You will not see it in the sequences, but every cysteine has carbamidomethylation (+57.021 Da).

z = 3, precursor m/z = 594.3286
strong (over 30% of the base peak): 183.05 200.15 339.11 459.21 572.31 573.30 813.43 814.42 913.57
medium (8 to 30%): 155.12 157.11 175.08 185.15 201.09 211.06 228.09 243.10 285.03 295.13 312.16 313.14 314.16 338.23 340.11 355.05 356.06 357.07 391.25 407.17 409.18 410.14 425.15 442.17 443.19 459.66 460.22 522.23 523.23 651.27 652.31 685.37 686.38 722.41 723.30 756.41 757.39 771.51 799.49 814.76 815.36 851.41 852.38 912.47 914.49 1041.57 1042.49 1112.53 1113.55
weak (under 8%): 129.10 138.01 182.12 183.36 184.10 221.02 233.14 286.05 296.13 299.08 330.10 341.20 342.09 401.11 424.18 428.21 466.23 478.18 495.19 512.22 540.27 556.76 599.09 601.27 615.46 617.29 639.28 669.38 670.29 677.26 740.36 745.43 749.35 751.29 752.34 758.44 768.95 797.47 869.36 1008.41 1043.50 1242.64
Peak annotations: y1 +R (175.08) | y2 +H (312.16) | y3 +F (459.21) | y4 +L (572.31) | y5 +I (685.37) | y6 +A (756.41) | y7 +G (813.43) | y7 2+ (407.17) | y8 +V (912.47) | y9 +E (1041.57) | y10 +A (1112.53) | y10 2+ (556.76) | b2 +QV (228.09) | b3 +Q (356.06) | b5 +AL (540.27) | b7 +EA (740.36) | b8 +E (869.36) | y1-H2O (157.11) | y2-NH3 (295.13) | y3-NH3 (442.17) | b2-NH3 (211.06) | b3-H2O (338.23) | b3-NH3 (339.11) | b4-H2O (409.18) | b4-NH3 (410.14) | b5-H2O (522.23) | b6-H2O (651.27) | b7-H2O (722.41) | b8-H2O (851.41) | a2 (200.15) | y10 isotope (1113.55)
Putative peptide: QVQALEAEVGAILFHR
Conf.: secure
Runners-up: n/a
Cleavages seen: 13 of 15
Organism: Trichodesmium erythraeum
Residues the ladder does not order: Q1-V2, A4-L5

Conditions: Sample: Trichodesmium erythraeum IMS101. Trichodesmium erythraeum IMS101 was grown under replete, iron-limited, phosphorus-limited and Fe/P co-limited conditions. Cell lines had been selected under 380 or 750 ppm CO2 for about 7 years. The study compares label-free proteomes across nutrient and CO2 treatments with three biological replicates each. Conditions of this sample: strain: IMS101. Cleavage enzyme: trypsin. Measurements were performed with Orbitrap Fusion as the instrument. Fragment tolerance: 0.5 m/z.